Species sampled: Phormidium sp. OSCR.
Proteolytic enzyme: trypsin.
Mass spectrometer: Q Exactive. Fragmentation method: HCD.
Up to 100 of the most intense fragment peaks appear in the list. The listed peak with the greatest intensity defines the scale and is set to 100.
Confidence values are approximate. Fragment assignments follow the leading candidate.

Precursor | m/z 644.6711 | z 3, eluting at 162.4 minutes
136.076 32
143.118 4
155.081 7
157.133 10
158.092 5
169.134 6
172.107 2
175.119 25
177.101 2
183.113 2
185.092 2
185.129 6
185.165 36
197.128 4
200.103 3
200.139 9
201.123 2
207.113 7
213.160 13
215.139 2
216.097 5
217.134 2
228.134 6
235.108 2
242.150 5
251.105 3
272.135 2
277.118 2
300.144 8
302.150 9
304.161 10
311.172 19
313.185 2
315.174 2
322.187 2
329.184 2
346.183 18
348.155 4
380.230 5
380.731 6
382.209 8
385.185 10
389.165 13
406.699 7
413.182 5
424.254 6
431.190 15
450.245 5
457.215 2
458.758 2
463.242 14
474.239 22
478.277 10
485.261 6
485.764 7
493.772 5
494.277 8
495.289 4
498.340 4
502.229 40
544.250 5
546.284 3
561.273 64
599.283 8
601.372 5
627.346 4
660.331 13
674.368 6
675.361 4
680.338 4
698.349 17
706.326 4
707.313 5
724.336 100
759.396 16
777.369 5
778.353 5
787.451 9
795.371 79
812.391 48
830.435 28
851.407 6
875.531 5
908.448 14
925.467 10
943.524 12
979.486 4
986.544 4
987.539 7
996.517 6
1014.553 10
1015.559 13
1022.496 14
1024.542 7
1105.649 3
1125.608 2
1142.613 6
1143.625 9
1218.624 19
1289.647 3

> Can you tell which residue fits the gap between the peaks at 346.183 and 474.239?
Here the gap is 128.056, a match for glutamine (Q) with its residue mass of 128.059.

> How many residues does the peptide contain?
Residue count: 18.

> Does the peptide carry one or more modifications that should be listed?
None.

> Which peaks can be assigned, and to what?
imm Y	136.076
PG internal	155.081
LA-CO internal	157.133
y(1)-NH3	158.092
VP-CO internal	169.134
y(1)	175.119
LA internal	185.129
a(2)	185.165
VP internal	197.128
NL-CO internal	200.139
AY-CO internal	207.113
b(2)	213.160
SQ internal	216.097
NL internal	228.134
AY internal	235.108
y(2)-NH3	272.135
FE internal	277.118
PGF internal	302.150
PVN internal	311.172
y(3)	346.183
FEA internal	348.155
APVN internal	382.209
PVNL internal	424.254
PGFE internal	431.190
y(4)-NH3	457.215
y(4)	474.239
PVNLA internal	495.289
PGFEA internal	502.229
y(5)-NH3	544.250
y(5)	561.273
PGFEAP internal	599.283
y(6)-H2O	706.326
y(6)-NH3	707.313
y(6)	724.336
y(7)-H2O	777.369
y(7)-NH3	778.353
y(7)	795.371
y(16)-H2O^2	851.407
y(8)	908.448
y(9)	1022.496
b(10)	1024.542
y(11)	1218.624
y(12)	1289.647

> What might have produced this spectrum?
LVPGFEAPVNLAYSQGNR
Conf.: firm, 99%

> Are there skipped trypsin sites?
There are none.

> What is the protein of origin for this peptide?
Glutamine synthetase (Osc7112_5312, K9VQT7, Phormidium nigroviride), residues 325 to 342 (shared; other genes: 1).